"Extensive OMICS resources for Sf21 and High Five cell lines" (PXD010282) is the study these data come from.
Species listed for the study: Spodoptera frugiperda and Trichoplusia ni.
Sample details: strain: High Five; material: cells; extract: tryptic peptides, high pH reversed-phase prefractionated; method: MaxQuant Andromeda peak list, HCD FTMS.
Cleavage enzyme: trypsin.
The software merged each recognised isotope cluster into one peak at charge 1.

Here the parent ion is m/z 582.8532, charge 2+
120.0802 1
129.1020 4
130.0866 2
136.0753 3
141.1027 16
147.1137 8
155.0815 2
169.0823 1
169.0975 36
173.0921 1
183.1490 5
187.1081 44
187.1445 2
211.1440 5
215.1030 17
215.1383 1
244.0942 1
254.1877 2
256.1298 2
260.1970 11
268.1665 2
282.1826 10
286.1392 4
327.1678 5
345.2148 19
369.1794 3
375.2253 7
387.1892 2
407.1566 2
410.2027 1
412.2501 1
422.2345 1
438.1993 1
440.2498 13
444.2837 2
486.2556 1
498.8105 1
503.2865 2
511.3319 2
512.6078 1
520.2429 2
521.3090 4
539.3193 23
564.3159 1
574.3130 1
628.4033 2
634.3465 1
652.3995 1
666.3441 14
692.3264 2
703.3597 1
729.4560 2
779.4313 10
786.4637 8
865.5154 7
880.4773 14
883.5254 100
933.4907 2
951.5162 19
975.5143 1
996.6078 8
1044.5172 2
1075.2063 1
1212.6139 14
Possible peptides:
  APLPGTALVPTK 65%
  APIPGTALVPTK 35%
Mass alone cannot separate the I and L versions.
Neutral mass: 1163.692 Da
Annotation (top candidate): y1-18 129.1020; y1-17 130.0866; a2 141.1027; y1 147.1137; internal PG 155.0815; b2 169.0975; internal TA 173.0921; internal PL-28 183.1490; internal PL 211.1440; a3 254.1877; internal PGT 256.1298; internal LPG 268.1665; b3 282.1826; internal PGTA 327.1678; y3 345.2148; internal PGTAL 440.2498; y4 444.2837; y10^2 498.8105; internal PGTALV 539.3193; y6 628.4033; y7 729.4560; y8 786.4637; y9-18 865.5154; y9 883.5254; y10 996.6078